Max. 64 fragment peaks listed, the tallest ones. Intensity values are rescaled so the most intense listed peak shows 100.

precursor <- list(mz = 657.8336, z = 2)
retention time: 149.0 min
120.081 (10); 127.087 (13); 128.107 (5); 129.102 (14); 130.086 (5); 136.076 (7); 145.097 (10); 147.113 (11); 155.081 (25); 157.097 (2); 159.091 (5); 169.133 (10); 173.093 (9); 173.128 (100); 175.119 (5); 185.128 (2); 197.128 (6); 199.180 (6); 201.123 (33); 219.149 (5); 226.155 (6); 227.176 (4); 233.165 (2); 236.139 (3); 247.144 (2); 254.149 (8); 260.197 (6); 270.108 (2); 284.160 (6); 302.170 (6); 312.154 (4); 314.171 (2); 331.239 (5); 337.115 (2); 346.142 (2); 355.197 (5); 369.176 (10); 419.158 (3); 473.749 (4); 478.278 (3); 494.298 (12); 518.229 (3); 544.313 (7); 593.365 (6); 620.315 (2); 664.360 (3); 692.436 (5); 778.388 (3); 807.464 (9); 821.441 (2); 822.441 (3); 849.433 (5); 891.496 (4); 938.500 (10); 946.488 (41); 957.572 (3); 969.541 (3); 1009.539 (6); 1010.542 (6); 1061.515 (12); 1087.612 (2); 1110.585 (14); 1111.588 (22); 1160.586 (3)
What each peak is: {"175.119": "y1 +R", "478.278": "y4 +FGV", "664.360": "y5 +W", "849.433": "y7 +AN", "946.488": "y8 +P", "473.749": "y8++", "1061.515": "y9 +D", "1160.586": "y10 +V", "155.081": "b2 +GP", "254.149": "b3 +V", "369.176": "b4 +D", "620.315": "y11-H2O++", "236.139": "b3-H2O", "127.087": "a2", "226.155": "a3", "312.154": "int. PVD", "120.081": "immonium F", "159.091": "immonium W"}
Peptide: GPVDPANWFGVR [0.99]
Intensity explained: 29%
Cleavages seen: 7 of 11
Order not shown by the fragments: G1-P2, A6-N7, F9-V11

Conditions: The sample analysed here came from Homo sapiens. Sample details: strain: SUM159; material: cancer cells; resistance: MZ1-resistant; extract: total proteome. Digestion protease: trypsin. Tandem mass spectra were obtained by HCD.